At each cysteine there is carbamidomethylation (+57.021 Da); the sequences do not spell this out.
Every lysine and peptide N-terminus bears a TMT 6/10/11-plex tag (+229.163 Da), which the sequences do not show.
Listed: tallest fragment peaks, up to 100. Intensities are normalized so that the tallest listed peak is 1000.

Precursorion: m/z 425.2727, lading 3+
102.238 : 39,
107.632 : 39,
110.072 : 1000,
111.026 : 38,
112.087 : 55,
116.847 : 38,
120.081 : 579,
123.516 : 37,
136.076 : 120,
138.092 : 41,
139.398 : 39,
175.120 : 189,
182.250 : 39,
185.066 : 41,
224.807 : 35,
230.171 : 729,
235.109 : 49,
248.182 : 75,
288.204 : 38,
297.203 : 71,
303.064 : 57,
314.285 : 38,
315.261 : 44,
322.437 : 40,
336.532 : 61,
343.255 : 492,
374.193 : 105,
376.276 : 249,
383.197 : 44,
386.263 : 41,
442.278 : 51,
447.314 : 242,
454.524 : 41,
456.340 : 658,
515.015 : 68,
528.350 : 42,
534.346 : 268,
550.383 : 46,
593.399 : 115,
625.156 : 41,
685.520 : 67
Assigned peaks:
y1 376.276
y2 447.314
y3 534.346
b1 343.255
b2 456.340
b3 593.399
b3^2 297.203
a1 315.261
internal FS 235.109
immonium H 110.072
immonium F 120.081
tag ion 230.171
Top candidate: LIHFSAK
Probability: 0.95
Mods: only the fixed ones
Calculated mass: 1272.7960 Da
Precursor mass error: +0.2 ppm
Share of listed intensity explained: 74%
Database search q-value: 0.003
Neutral mass: 1272.796 Da
Order taken from the database: none

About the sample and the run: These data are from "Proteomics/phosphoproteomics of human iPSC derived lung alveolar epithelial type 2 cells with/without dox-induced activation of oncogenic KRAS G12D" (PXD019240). Taxon: Homo sapiens. Sample conditions: strain: iPSC line with NKX2-1 GFP and SFTPC tdTomato reporters; material: iPSC-derived alveolar epithelial type 2 cells; genotype: doxycycline-inducible KRAS G12D in AAVS1; extract: whole proteome; tmt mix: doxycycline vs vehicle. Cleaved with trypsin. Acquisition was done on Q Exactive HF-X. The software merged each recognised isotope cluster into one peak at charge 1.